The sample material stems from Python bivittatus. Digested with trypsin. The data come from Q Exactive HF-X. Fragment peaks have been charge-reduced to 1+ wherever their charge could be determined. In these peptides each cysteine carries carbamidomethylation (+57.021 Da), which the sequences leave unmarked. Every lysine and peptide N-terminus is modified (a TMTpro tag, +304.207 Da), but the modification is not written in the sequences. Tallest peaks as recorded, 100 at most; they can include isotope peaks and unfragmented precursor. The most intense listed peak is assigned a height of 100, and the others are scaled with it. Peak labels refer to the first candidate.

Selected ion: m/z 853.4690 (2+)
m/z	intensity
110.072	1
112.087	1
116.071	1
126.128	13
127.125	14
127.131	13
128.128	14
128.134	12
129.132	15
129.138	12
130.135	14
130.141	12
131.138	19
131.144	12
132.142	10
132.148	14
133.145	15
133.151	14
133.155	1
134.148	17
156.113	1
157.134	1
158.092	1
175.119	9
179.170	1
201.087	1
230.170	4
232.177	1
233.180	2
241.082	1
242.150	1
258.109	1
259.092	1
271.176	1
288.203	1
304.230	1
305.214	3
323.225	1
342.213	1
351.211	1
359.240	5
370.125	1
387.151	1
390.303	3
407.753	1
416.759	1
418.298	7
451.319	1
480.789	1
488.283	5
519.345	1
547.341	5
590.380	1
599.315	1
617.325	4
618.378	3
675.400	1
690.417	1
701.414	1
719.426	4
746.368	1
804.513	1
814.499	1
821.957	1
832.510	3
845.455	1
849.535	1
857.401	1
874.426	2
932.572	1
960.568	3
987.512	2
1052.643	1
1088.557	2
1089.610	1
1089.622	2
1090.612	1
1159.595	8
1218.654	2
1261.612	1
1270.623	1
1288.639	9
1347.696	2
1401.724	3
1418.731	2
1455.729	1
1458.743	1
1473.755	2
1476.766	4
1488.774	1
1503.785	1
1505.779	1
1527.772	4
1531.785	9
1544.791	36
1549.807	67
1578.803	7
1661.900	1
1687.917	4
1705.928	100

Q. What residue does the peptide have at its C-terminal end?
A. Residue: arginine (R).

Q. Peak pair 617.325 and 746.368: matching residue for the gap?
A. Spacing 129.043 -> glutamate (E), residue mass 129.043.

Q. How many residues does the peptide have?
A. It contains 12 residues.

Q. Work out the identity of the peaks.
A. y(1) +R = 175.119; y(2) +I = 288.203; y(3) +A = 359.240; y(4) +E = 488.283; y(5) +E = 617.325; y(6) +E = 746.368; y(7) +Q = 874.426; y(8) +L = 987.512; y(9) +T = 1088.557; y(10) +A = 1159.595; y(11) +E = 1288.639; b(1) +L = 418.298; b(2) +E = 547.341; b(3) +A = 618.378; b(4) +T = 719.426; b(5) +L = 832.510; b(6) +Q = 960.568; b(7) +E = 1089.610; b(8) +E = 1218.654; b(9) +E = 1347.696; b(10) +A = 1418.731; y(1)-NH3 = 158.092; y(2)-NH3 = 271.176; y(3)-NH3 = 342.213; y(5)-H2O = 599.315; y(7)-NH3 = 857.401; y(11)-H2O = 1270.623; b(4)-H2O = 701.414; b(5)-H2O = 814.499; a(1) = 390.303; a(2) = 519.345; a(3) = 590.380; a(5) = 804.513; a(6) = 932.572; parent = 1705.928; int. QEE = 387.151; imm R-NH3 = 112.087; tag ion = 305.214; reporter ion = 126.128; reporter ion = 127.125; reporter ion = 127.131; reporter ion = 128.128; reporter ion = 128.134; reporter ion = 129.132; reporter ion = 129.138; reporter ion = 130.135; reporter ion = 130.141; reporter ion = 131.138; reporter ion = 131.144; reporter ion = 132.142; reporter ion = 132.148; reporter ion = 133.145; reporter ion = 133.151; reporter ion = 133.155; reporter ion = 134.148; b(7) isotope = 1090.612

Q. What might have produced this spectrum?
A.
1. LEATLQEEEAIR, 99%

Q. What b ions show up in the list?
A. b1, b2, b3, b4, b5, b6, b7, b8, b9 and b10.